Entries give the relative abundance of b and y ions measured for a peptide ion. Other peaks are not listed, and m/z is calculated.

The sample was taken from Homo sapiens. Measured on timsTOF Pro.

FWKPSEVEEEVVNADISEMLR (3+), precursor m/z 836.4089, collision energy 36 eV
334.1550, int 53 (b2)
374.7047, int 7 (y6^2)
419.2435, int 100 (y3)
548.2861, int 56 (y4)
566.7691, int 71 (b9^2)
631.2904, int 67 (b10^2)
635.3181, int 35 (y5)
646.3348, int 47 (b5)
680.8246, int 94 (b11^2)
688.3480, int 56 (y12^2)
730.3588, int 73 (b12^2)
748.4022, int 66 (y6)
775.3774, int 47 (b6)
787.3803, int 66 (b13^2)
822.8989, int 76 (b14^2)
863.4291, int 55 (y7)
874.4457, int 8 (b7)
880.4123, int 86 (b15^2)
934.4662, int 56 (y8)
1003.4883, int 17 (b8)
1023.4884, int 85 (y18^2)
1048.5092, int 71 (y9)
1132.5310, int 34 (b9)
1147.5776, int 46 (y10)
1246.6460, int 37 (y11)
1261.5735, int 29 (b10)
1360.6420, int 82 (b11)
1459.7103, int 46 (b12)

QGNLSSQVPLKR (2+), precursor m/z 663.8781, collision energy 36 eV
413.2143, int 77 (b4)
500.2463, int 52 (b5)
513.3508, int 86 (y4)
612.4191, int 68 (y5)
715.3369, int 50 (b7)
740.4777, int 100 (y6)
827.5098, int 95 (y7)
914.5418, int 98 (y8)
1027.6259, int 10 (y9)

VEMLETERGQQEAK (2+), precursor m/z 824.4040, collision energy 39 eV
347.1925, int 100 (y3)
473.2428, int 52 (b4)
475.2511, int 33 (y4)
816.4323, int 73 (y7)
945.4749, int 42 (y8)
1045.4983, int 9 (b9)
1288.6492, int 23 (y11)
1419.6897, int 55 (y12)

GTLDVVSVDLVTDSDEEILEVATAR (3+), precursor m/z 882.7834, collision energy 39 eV
347.2037, int 35 (y3)
387.1874, int 37 (b4)
418.2408, int 100 (y4)
486.2558, int 47 (b5)
517.3093, int 4 (y5)
565.8062, int 17 (y10^2)
585.3243, int 36 (b6)
646.3519, int 43 (y6)
672.3563, int 36 (b7)
759.4359, int 47 (y7)
872.5200, int 36 (y8)
886.4517, int 35 (b9)
999.5357, int 21 (b10)
1001.5626, int 34 (y9)
1098.6041, int 28 (b11)
1130.6052, int 12 (y10)
1447.6910, int 34 (y13)
1548.7388, int 12 (y14)